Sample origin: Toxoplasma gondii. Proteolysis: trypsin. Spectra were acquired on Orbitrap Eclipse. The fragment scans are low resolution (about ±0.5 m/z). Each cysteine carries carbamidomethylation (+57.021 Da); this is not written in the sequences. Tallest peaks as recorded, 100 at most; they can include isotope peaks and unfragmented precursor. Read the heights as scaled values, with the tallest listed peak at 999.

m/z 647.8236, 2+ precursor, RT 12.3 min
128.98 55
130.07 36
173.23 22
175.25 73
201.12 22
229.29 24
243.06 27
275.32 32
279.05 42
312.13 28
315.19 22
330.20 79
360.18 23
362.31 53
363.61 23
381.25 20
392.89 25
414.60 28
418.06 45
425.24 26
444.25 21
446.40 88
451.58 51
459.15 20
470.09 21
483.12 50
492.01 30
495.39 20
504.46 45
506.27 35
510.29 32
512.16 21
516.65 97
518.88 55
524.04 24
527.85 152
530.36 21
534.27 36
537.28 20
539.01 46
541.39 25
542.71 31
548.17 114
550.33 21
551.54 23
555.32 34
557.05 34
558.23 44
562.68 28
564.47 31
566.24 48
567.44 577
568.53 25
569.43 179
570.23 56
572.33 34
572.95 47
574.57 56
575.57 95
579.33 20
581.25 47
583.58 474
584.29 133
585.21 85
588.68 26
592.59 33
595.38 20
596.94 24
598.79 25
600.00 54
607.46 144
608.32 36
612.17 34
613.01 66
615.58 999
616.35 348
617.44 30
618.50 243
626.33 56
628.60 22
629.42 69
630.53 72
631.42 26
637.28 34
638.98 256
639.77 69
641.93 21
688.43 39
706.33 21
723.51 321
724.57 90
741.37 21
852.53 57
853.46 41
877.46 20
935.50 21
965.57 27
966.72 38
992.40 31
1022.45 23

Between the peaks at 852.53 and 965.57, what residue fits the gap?
They sit 113.04 apart, and that matches leucine or isoleucine (L/I) (residue mass 113.08).

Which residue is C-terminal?
R = arginine.

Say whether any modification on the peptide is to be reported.
The answer is no.

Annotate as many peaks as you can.
* 173.23 = a2
* 175.25 = y1
* 201.12 = b2
* 312.13 = b3-H2O
* 330.20 = b3
* 425.24 = b4-H2O
* 548.17 = y9++
* 572.33 = b5
* 583.58 = y10++
* 626.33 = y5
* 638.98 = p-H2O++
* 723.51 = y6
* 724.57 = y6 M+1
* 852.53 = y7
* 935.50 = b8
* 965.57 = y8

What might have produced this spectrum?
EAELEPHEGKR (almost certain)

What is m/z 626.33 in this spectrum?
At m/z 626.33: y5, corresponding to the last 5 residues (HEGKR), charge 1+.

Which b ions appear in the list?
b2, b3, b5 and b8.

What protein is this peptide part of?
G10 family protein (TGME49_246620, A0A125YTC7), residues 33 to 43.